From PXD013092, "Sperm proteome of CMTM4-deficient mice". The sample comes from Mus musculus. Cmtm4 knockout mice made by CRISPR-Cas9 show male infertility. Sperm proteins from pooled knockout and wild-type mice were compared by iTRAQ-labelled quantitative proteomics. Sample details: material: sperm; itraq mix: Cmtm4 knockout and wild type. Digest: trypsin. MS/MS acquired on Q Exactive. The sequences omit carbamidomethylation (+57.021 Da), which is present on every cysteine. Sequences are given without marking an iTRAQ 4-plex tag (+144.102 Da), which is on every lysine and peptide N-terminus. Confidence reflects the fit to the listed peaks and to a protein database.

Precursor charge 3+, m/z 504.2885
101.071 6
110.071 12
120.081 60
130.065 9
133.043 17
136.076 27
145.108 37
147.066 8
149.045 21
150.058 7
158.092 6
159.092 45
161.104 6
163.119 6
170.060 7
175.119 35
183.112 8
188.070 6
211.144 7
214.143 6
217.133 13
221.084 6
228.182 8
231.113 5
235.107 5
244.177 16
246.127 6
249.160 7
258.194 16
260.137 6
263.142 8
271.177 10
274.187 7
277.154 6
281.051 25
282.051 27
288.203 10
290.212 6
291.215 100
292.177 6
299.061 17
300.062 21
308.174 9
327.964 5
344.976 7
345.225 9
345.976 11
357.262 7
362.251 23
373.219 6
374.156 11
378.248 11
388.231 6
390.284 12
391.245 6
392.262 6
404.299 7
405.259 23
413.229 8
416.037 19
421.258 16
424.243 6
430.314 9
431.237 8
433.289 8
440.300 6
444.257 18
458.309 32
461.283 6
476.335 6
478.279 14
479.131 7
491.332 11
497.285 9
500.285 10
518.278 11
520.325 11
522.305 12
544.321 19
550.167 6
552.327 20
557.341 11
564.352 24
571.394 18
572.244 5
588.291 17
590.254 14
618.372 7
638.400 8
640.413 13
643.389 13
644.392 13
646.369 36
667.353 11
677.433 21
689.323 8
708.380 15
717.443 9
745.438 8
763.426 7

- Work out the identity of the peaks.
  - 291.215: y1
- 405.259: y2
- 552.327: y3
- 667.353: y4
- 258.194: b1
- 345.225: b2
- 458.309: b3
- 571.394: b4
- 274.187: y1-NH3
- 388.231: y2-NH3
- 518.278: y7-H2O²⁺
- 440.300: b3-H2O
- 430.314: a3
- 120.081: Imm-F
- 133.043: Imm-C(cam)
- 145.108: cleaved tag

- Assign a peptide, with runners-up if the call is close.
  1) LSLLCIDFNK - 99%

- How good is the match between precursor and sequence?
  Computed m/z 504.2896, giving -2.1 ppm error.

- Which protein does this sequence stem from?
  Thimet oligopeptidase (Thop1, Q8C1A5), residues 171 to 180.